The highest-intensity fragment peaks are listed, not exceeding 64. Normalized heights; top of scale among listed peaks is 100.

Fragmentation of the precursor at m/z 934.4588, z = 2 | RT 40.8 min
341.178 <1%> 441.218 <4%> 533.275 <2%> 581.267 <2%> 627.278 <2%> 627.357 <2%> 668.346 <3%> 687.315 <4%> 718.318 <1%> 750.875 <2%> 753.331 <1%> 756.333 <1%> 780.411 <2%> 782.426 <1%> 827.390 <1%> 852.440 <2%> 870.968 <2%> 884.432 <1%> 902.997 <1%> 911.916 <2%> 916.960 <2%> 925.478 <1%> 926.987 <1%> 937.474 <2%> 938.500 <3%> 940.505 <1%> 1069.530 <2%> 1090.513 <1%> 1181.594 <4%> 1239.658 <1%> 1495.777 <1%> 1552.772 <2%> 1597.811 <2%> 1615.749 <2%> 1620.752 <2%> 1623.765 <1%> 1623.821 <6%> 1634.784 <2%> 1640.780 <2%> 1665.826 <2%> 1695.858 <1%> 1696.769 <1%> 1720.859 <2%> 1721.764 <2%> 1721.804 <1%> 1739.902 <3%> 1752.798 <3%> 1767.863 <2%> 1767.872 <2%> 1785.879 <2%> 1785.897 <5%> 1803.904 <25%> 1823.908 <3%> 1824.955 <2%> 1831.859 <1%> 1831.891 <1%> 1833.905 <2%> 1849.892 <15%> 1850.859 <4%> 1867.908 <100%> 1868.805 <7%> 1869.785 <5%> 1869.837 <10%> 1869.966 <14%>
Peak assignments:
441.218	y3
668.346	y5
1181.594	y10
1623.821	y15
1720.859	y16
687.315	b7
1721.804	b16
756.333	b8-H2O
1867.908	p
Best match: M(ox)PQGGSLSANQINLFM(ox)K - probable
Modifications: oxidation on M1 and oxidation on M16 | Formula: C79H130N22O26S2 | Calculated mass: 1866.8968 Da | Mass error: +3.3 ppm | Bonds covered: 6 of 16 | From protein: Cytochrome c domain-containing protein (D1632_17150, A0A3M7L613) | Location: 104-120

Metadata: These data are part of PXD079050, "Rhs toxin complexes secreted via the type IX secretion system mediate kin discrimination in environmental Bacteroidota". The sample was sourced from Chryseobacterium nematophagum. Sample conditions: material: culture supernatant (secreted proteins); time: overnight culture; extract: TCA precipitation. Proteolytic enzyme: trypsin. The instrument used was timsTOF HT.